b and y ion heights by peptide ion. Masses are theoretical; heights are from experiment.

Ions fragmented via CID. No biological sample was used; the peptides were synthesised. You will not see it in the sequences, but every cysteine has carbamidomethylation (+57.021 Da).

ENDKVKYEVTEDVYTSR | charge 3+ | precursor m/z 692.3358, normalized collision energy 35
[244.093,4] <b_2>
[262.151,6] <y_2>
[293.645,5] <b_5 2+>
[313.169,2] <y_5 2+>
[357.693,2] <b_6 2+>
[359.120,1] <b_3>
[363.199,29] <y_3>
[435.204,2] <y_7 2+>
[439.224,1] <b_7 2+>
[485.727,13] <y_8 2+>
[487.215,3] <b_4>
[503.746,6] <b_8 2+>
[526.262,100] <y_4>
[535.262,25] <y_9 2+>
[553.280,18] <b_9 2+>
[586.283,9] <b_5>
[599.783,6] <y_10 2+>
[603.804,20] <b_10 2+>
[625.330,34] <y_5>
[668.325,29] <b_11 2+>
[681.315,8] <y_11 2+>
[714.378,6] <b_6>
[725.838,18] <b_12 2+>
[740.357,62] <y_6>
[745.362,3] <y_12 2+>
[775.373,36] <b_13 2+>
[794.896,4] <y_13 2+>
[856.904,16] <b_14 2+>
[858.944,2] <y_14 2+>
[869.400,39] <y_7>
[877.441,6] <b_7>
[907.428,17] <b_15 2+>
[916.457,5] <y_15 2+>
[950.944,5] <b_16 2+>
[970.448,51] <y_8>
[973.479,2] <y_16 2+>
[1006.484,7] <b_8>
[1069.516,14] <y_9>
[1105.552,12] <b_9>
[1198.559,2] <y_10>
[1206.600,2] <b_10>

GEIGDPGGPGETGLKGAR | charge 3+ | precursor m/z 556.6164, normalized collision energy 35
[187.071,6] <b_2>
[272.682,3] <y_5 2+>
[300.155,10] <b_3>
[301.193,2] <y_6 2+>
[351.716,2] <y_7 2+>
[357.177,5] <b_4>
[444.749,1] <y_9 2+>
[472.204,32] <b_5>
[493.275,2] <y_10 2+>
[521.786,3] <y_11 2+>
[544.357,7] <y_5>
[550.296,10] <y_12 2+>
[598.823,100] <y_13 2+>
[601.378,2] <y_6>
[626.278,2] <b_7>
[656.336,26] <y_14 2+>
[683.299,1] <b_8>
[684.847,61] <y_15 2+>
[741.389,51] <y_16 2+>

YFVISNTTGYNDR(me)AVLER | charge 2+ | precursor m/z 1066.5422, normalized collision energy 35
[304.162,1] <y_2>
[311.139,12] <b_2>
[410.207,16] <b_3>
[417.246,8] <y_3>
[516.314,13] <y_4>
[523.292,6] <b_4>
[575.304,1] <y_9 2+>
[587.351,26] <y_5>
[603.815,6] <y_10 2+>
[654.339,8] <y_11 2+>
[704.863,7] <y_12 2+>
[757.468,100] <y_6>
[761.884,6] <y_13 2+>
[773.370,3] <b_13 2+>
[805.400,11] <y_14 2+>
[808.889,7] <b_14 2+>
[825.414,2] <b_7>
[861.942,21] <y_15 2+>
[872.495,5] <y_7>
[911.476,8] <y_16 2+>
[914.965,2] <b_16 2+>
[926.462,4] <b_8>
[979.486,2] <b_17 2+>
[983.483,5] <b_9>
[985.010,5] <y_17 2+>
[986.538,2] <y_8>
[1146.547,13] <b_10>
[1206.623,5] <y_10>
[1260.589,2] <b_11>
[1307.670,3] <y_11>
[1375.616,25] <b_12>
[1408.718,1] <y_12>
[1545.733,9] <b_13>
[1616.770,8] <b_14>
[1715.839,16] <b_15>
[1828.923,3] <b_16>
[1957.965,41] <b_17>

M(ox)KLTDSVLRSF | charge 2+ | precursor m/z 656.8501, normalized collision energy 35
[253.118,2] <y_2>
[276.138,30] <b_2>
[389.222,37] <b_3>
[409.219,23] <y_3>
[452.744,1] <b_8 2+>
[490.269,10] <b_4>
[522.303,30] <y_4>
[530.795,48] <b_9 2+>
[574.311,22] <b_10 2+>
[583.332,19] <y_10 2+>
[605.296,40] <b_5>
[621.372,14] <y_5>
[692.328,2] <b_6>
[708.404,72] <y_6>
[791.397,5] <b_7>
[823.431,30] <y_7>
[904.481,13] <b_8>
[924.479,100] <y_8>
[1037.563,65] <y_9>
[1165.658,3] <y_10>

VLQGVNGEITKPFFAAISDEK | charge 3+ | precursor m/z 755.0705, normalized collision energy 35
[213.160,1] <b_2>
[276.155,2] <y_2>
[341.218,5] <b_3>
[367.190,1] <y_7 2+>
[391.182,1] <y_3>
[398.240,2] <b_4>
[478.214,3] <y_4>
[497.308,5] <b_5>
[562.785,13] <y_10 2+>
[570.325,4] <b_11 2+>
[591.298,5] <y_5>
[611.351,3] <b_6>
[626.832,10] <y_11 2+>
[662.336,6] <y_6>
[668.373,5] <b_7>
[677.356,4] <y_12 2+>
[692.385,2] <b_13 2+>
[733.373,11] <y_7>
[797.415,2] <b_8>
[798.419,4] <y_14 2+>
[801.438,1] <b_15 2+>
[826.930,14] <y_15 2+>
[836.956,1] <b_16 2+>
[880.441,4] <y_8>
[883.952,46] <y_16 2+>
[893.499,2] <b_17 2+>
[910.499,5] <b_9>
[933.486,12] <y_17 2+>
[937.015,2] <b_18 2+>
[961.997,100] <y_18 2+>
[994.528,6] <b_19 2+>
[1011.547,9] <b_10>
[1026.026,90] <y_19 2+>
[1027.510,31] <y_9>
[1059.049,1] <b_20 2+>
[1082.568,5] <y_20 2+>
[1124.562,15] <y_10>
[1139.642,4] <b_11>